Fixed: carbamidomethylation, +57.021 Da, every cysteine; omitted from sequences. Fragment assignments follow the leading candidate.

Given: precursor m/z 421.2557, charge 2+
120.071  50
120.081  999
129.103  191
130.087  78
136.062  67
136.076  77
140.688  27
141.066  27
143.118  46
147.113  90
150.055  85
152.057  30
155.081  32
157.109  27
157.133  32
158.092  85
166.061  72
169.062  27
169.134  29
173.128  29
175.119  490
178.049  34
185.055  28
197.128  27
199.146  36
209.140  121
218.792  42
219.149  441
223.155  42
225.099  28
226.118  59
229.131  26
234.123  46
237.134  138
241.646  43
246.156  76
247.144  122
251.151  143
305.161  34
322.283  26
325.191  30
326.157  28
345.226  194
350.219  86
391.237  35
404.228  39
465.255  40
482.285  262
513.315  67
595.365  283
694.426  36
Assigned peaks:
y1+: 175.119
y2+: 246.156
y3+: 345.226
y4+: 482.285
y4++: 241.646
y5+: 595.365
y6+: 694.426
b2+: 247.144
y1-H2O+: 157.109
y1-NH3+: 158.092
y4-NH3+: 465.255
b2-H2O+: 229.131
b6-H2O++: 325.191
a2+: 219.149
internal HV-CO: 209.140
internal IH-CO: 223.155
internal HV: 237.134
internal IH: 251.151
internal VIH: 350.219
imm(F): 120.081
Peptide: FVIHVAR
Reliability: 0.99
Mods: none; Chemical formula: C40H64N12O8; Precursor mass error: -0.2 ppm; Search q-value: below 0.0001; Measured neutral mass: 840.497 Da

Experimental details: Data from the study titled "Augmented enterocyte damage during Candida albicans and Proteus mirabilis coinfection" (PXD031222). Species listed for the study: Candida albicans and Proteus mirabilis HI4320. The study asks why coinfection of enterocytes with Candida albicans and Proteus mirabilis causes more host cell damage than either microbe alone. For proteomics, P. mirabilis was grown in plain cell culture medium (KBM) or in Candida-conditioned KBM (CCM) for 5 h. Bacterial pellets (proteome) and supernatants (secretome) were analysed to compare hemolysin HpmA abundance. Sample conditions: strain: HI4320; medium: KBM cell culture medium; treatment: none (unconditioned medium); time: 5 h. Enzyme: trypsin. The measurements were made on Q Exactive HF.